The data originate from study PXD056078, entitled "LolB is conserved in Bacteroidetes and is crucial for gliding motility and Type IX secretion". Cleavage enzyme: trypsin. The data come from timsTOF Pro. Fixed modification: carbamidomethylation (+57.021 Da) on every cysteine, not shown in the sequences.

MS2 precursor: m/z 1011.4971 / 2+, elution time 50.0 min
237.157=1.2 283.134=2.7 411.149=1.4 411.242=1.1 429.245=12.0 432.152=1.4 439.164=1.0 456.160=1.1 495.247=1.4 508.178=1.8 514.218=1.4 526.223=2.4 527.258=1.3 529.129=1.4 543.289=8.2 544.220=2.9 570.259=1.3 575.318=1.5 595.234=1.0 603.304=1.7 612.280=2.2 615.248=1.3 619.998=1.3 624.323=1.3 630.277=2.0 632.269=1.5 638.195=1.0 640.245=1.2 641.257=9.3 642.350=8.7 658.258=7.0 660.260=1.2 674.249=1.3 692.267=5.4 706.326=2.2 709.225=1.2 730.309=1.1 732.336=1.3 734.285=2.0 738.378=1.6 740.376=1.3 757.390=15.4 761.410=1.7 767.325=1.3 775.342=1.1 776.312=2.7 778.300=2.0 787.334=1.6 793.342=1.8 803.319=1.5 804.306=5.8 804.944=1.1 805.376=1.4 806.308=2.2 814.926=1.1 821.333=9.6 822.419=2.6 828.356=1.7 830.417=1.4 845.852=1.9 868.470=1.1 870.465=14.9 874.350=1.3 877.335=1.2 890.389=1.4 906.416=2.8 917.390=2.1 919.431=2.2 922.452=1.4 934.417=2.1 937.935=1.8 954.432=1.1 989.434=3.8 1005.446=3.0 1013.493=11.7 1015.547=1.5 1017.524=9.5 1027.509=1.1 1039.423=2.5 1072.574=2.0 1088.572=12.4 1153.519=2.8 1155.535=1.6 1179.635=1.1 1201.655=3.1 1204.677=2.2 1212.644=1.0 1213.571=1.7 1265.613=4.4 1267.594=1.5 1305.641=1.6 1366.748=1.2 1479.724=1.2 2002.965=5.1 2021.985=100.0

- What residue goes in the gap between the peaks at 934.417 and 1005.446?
  Peak-to-peak difference 71.029; matches alanine (A), residue mass 71.037.

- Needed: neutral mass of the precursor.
  Applying (m/z − 1.00728) × 2 yields 2020.980 Da.

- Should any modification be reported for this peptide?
  No, there is none to report.

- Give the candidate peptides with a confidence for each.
  1. IAEDDNYLAFLDVNPNAK - 99%

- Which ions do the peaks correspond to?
  * 429.25 = y4
* 543.29 = y5
* 642.35 = y6
* 757.39 = y7
* 870.47 = y8
* 1017.52 = y9
* 1088.57 = y10
* 1201.66 = y11
* 919.43 = y16++
* 544.22 = b5
* 658.26 = b6
* 821.33 = b7
* 934.42 = b8
* 1005.45 = b9
* 1265.61 = b11
* 1479.72 = b13
* 526.22 = b5-H2O
* 640.25 = b6-H2O
* 803.32 = b7-H2O
* 804.31 = b7-NH3
* 917.39 = b8-NH3
* 906.42 = a8
* 2021.99 = precursor

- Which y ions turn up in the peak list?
  y4, y5, y6, y7, y8, y9, y10, y11 and y16.

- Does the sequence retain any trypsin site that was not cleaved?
  Count: 0.